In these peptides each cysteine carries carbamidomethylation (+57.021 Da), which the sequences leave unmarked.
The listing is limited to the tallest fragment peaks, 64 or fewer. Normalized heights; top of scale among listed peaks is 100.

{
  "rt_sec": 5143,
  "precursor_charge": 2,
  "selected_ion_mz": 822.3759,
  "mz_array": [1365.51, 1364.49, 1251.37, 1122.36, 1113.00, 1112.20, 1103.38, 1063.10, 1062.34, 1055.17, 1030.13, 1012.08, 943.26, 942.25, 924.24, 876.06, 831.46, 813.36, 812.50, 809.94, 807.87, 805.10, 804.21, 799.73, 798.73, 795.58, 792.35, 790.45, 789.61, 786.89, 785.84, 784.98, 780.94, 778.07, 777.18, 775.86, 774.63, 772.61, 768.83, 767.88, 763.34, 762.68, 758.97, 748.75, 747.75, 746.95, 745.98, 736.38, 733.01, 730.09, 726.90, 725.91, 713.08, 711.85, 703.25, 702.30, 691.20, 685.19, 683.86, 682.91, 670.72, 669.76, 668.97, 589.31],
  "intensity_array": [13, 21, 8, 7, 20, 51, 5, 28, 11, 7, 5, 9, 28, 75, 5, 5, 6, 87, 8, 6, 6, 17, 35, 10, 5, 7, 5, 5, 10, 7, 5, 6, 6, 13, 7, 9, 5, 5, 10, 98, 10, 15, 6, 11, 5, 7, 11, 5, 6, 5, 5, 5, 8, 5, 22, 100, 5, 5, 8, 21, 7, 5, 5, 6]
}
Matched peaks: {"y5": 685.19, "y7": 942.25, "b6": 589.31, "b7": 702.30, "b10": 1122.36, "b11": 1251.37, "b12": 1364.49, "y7-H2O": 924.24, "parent-H2O++": 813.36, "b7 M+1": 703.25, "y7 M+1": 943.26, "b12 M+1": 1365.51}
Candidate peptides: {"LPGSAYIPCYEICT": 0.99}
Calculated mass: 1642.7371 Da
Matched intensity: 39%
Backbone bonds with an ion: 6 of 13
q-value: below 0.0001
Protein's organism: Escherichia coli

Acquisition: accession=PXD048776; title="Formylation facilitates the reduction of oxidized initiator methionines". Species sampled: Escherichia coli. The study asks how formylation or acetylation of initiator methionines affects their oxidation and their enzymatic reduction by methionine sulfoxide reductases. These two runs appear to be in vitro assays of a formylated MobB N-terminal substrate reduced by MsrA or by MsrB. The sample: method: C18 nanoLC, Orbitrap Fusion Lumos, positive mode, DDA CID. The peptides result from digestion with trypsin. Fragmentation type: CID. Fragment tolerance: 0.5 m/z.